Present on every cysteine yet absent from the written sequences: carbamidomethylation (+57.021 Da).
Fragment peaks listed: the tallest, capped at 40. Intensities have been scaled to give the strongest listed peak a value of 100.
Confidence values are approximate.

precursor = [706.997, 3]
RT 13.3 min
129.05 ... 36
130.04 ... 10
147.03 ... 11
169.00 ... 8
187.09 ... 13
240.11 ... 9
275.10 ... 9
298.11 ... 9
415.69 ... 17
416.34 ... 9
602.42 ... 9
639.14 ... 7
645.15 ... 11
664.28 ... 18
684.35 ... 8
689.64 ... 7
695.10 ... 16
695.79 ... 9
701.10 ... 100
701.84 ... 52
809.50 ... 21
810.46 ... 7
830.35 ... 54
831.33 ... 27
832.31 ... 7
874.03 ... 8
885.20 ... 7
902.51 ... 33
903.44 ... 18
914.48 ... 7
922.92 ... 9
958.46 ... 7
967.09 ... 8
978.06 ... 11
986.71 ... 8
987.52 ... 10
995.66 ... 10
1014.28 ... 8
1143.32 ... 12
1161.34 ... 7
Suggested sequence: EGEGESDKAEEKPAEEEKK (confident)
Modified residues: none; Elemental formula: C86H139N23O39; Intensity explained: 70%; Backbone bonds with an ion: 10 of 18; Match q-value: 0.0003; Protein: Failed axon connections protein (A0A913XQ18); Location: 327-345; Order taken from the database: S6-K8, A9-E11, P13-E17
Fragment assignments:
129.05	y1-H2O
147.03	y1
169.00	b2-H2O
187.09	b2
275.10	y2
298.11	b3-H2O
415.69	y7++
664.28	y18+++
701.10	parent-H2O+++
809.50	y14++
830.35	y7
831.33	y7 iso1
832.31	b8
874.03	y15++
885.20	b9-H2O
902.51	y16++
922.92	b17++
958.46	y8
967.09	y17++
978.06	b18-H2O++
995.66	y18++
1014.28	b10-H2O
1143.32	b11-H2O
1161.34	b11

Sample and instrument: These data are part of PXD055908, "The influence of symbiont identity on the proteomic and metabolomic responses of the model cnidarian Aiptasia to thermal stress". The sample was obtained from Exaiptasia diaphana. Host fraction separated from symbionts by centrifugation, freeze-dried; proteins from metabolite-extraction pellet by filter-aided prep (SDC, reduction, alkylation, trypsin), C18 desalting; nanoLC C18 gradient, Orbitrap Fusion Lumos DDA top-20 HCD, ion-trap MS2. Conditions of this sample: material: host tissue fraction (symbionts removed). The protease used was trypsin. Fragmentation: HCD; instrument: Orbitrap Fusion Lumos. Fragments were measured at unit resolution, so match them within 0.5 m/z.